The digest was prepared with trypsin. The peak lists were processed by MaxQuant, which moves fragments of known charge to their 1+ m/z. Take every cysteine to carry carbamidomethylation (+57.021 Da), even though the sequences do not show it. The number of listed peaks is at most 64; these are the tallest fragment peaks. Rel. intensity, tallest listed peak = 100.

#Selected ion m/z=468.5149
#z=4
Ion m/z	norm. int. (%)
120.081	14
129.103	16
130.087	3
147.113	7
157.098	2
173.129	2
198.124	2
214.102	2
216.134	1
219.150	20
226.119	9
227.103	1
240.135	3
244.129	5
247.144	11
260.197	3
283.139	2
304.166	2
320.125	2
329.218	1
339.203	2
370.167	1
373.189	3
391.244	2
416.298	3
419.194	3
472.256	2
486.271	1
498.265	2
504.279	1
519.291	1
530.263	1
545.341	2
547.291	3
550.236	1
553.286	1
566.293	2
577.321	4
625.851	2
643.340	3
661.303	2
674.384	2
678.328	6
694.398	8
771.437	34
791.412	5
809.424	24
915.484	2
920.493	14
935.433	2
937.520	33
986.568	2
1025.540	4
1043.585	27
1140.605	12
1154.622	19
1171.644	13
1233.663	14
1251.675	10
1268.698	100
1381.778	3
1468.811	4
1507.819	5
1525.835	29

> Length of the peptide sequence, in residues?
Number of residues: 17.

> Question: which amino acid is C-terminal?
K (lysine).

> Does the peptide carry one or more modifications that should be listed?
No, none.

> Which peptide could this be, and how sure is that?
#1 VFVGSLPQGSKPEELRK [99%]

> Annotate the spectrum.
mz,ion
120.081,imm. F
129.103,y1-H2O
130.087,y1-NH3
147.113,y1
157.098,int. VG
198.124,int. PQ-CO
216.134,int. SK
219.150,a2
226.119,int. PQ
227.103,int. PE
244.129,int. VGS
247.144,b2
283.139,int. PQG
304.166,int. FVG
339.203,int. LPQ
416.298,y3
472.256,b5-H2O
498.265,int. PQGSK
545.341,y4
577.321,y10-H2O²⁺
625.851,y11-H2O²⁺
674.384,y5
771.437,y6
986.568,y8
1043.585,y9
1154.622,y10-NH3
1171.644,y10
1251.675,y11-NH3
1268.698,y11
1381.778,y12
1468.811,y13
1507.819,y14-H2O
1525.835,y14

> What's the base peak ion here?
m/z 1268.698 is identified as y11, representing the last 11 residues (PQGSKPEELRK), charge 1+.

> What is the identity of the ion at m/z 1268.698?
You are looking at y11 at m/z 1268.698, which corresponds to the last 11 residues (PQGSKPEELRK), charge 1+.

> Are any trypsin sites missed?
The count is 1, after R16.